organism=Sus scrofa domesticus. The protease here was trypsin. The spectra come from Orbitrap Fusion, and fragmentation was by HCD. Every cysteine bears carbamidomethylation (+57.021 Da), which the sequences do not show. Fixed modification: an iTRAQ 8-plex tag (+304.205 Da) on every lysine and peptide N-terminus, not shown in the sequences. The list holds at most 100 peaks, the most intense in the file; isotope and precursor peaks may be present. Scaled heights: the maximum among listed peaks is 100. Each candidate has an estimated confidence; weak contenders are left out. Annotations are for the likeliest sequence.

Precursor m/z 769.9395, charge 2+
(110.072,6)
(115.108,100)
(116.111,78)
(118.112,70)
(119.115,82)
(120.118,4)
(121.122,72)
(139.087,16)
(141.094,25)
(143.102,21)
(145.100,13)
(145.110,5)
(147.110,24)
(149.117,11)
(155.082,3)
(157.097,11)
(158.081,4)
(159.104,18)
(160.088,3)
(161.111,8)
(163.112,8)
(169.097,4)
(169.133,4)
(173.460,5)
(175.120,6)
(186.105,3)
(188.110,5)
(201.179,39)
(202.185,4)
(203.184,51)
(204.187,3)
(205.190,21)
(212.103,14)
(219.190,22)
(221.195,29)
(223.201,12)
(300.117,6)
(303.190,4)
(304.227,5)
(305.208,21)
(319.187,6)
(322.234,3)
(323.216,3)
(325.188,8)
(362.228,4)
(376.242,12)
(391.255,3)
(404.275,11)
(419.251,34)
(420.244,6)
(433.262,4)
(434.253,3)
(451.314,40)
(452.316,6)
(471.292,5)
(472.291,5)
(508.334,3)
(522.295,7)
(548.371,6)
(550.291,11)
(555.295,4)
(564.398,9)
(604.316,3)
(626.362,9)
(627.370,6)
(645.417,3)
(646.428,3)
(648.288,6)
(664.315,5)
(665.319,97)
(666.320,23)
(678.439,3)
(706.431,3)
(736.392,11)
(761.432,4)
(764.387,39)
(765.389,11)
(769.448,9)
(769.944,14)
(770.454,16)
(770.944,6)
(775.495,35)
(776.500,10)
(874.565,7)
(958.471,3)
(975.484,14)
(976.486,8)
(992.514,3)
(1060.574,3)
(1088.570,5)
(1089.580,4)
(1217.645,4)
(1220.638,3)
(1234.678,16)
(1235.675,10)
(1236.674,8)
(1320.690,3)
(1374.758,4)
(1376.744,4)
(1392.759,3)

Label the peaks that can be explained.
451.314 = y1 +K, 564.398 = y2 +I, 678.439 = y3 +N, 775.495 = y4 +P, 874.565 = y5 +V, 419.251 = b1 +N, 550.291 = b2 +M, 665.319 = b3 +D, 764.387 = b4 +V, 975.484 = b6 +PN, 1088.570 = b7 +I, 648.288 = b3-NH3, 958.471 = b6-NH3, 391.255 = a1, 522.295 = a2, 736.392 = a4, 1060.574 = a7, 761.432 = prec-NH3^2, 769.944 = prec^2, 325.188 = internal PNI, 115.108 = tag reporter, 116.111 = tag reporter, 118.112 = tag reporter, 119.115 = tag reporter, 120.118 = tag reporter, 121.122 = tag reporter, 452.316 = y1 isotope, 666.320 = b3 isotope, 765.389 = b4 isotope, 776.500 = y4 isotope, 976.486 = b6 isotope, 1089.580 = b7 isotope

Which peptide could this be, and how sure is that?
NMDVPNIK, near certain, 99%

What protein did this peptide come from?
Eukaryotic translation initiation factor 5A (EIF5A, A0A4X1UY91), residues 78 to 85 (other genes whose proteins hold it: 1).

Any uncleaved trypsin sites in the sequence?
No missed cleavages.

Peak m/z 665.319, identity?
The peak at m/z 665.319 is the ion b3, which here means the first 3 residues (NMD), charge 1+.

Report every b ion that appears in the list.
b1, b2, b3, b4, b6 and b7.